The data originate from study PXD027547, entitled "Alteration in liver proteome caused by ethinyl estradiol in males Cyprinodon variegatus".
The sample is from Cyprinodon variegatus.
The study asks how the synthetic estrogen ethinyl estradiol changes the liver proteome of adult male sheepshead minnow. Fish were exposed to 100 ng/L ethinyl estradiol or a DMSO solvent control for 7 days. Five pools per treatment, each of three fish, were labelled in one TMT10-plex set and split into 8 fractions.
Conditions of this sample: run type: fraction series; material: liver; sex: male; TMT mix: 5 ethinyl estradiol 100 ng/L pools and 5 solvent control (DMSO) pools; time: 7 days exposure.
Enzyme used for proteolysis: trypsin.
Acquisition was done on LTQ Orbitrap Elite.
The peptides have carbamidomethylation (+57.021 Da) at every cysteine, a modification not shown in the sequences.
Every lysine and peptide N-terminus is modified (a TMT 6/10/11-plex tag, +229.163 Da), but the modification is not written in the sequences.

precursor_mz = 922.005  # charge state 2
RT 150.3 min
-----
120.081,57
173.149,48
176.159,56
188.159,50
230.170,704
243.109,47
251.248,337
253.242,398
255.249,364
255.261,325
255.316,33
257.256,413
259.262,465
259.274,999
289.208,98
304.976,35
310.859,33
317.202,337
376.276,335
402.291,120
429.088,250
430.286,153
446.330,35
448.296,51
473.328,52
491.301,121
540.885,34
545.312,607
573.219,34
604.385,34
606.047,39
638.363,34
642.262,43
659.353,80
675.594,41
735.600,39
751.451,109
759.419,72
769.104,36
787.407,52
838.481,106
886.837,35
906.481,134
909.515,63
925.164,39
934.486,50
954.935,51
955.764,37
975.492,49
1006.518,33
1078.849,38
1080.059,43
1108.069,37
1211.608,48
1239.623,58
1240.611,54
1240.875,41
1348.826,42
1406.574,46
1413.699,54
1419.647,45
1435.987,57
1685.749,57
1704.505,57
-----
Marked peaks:
y1: 376.276
y2: 491.301
y3: 604.385
y4: 751.451
y5: 838.481
y6: 909.515
y10: 1413.699
b1: 317.202
b2: 430.286
b3: 545.312
b4: 659.353
b5: 787.407
b6: 934.486
b9: 1239.623
a1: 289.208
a2: 402.291
a5: 759.419
a6: 906.481
imm. F: 120.081
intact tag: 230.170
Call: SLN[Deamidated]NQFASFIDK, very high
Mods: deamidation on N3 | Intensity explained: 40% | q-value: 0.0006 | Protein match: Keratin, type II cytoskeletal 1 (KRT1, P04264) | Protein positions: 186-197 | Organism: Homo sapiens | Measured neutral mass: 1841.995 Da | Order not shown by the fragments: none